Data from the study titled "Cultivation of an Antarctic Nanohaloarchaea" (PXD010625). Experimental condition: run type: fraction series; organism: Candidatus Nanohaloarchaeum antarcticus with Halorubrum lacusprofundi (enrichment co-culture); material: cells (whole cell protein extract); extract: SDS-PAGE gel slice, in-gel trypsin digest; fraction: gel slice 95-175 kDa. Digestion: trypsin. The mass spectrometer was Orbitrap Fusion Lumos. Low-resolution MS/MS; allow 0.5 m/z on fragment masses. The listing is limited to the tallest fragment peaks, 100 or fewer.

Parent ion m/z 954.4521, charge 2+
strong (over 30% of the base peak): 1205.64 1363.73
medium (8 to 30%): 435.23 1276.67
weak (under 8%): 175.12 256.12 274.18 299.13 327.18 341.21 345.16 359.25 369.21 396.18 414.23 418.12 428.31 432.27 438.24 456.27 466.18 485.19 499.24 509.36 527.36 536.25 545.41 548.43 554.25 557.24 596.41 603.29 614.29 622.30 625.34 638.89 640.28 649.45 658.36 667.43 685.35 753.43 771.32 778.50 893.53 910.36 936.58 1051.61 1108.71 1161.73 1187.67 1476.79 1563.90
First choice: SADASLSAPGSADETIPYR
Reliability: near certain
Lower-ranked matches: -
PTMs: none; Molecular formula: C80H126N22O32; Precursor error: -0.6 ppm; Cleavages seen: 14 of 18; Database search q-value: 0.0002; Precursor neutral mass: 1906.890 Da; Order taken from the database: S1-D3, S11-A12, P17-Y18
Assigned peaks:
y1 175.12
b3 274.18
b4 345.16
b5-H2O 414.23
b5 432.27
y3 435.23
b6-H2O 527.36
y4 548.43
y11^2 603.29
y5 649.45
y6 778.50
y7 893.53
y9 1051.61
y10 1108.71
y11-H2O 1187.67
y11 1205.64
y12 1276.67
y13 1363.73
y14 1476.79
y15 1563.90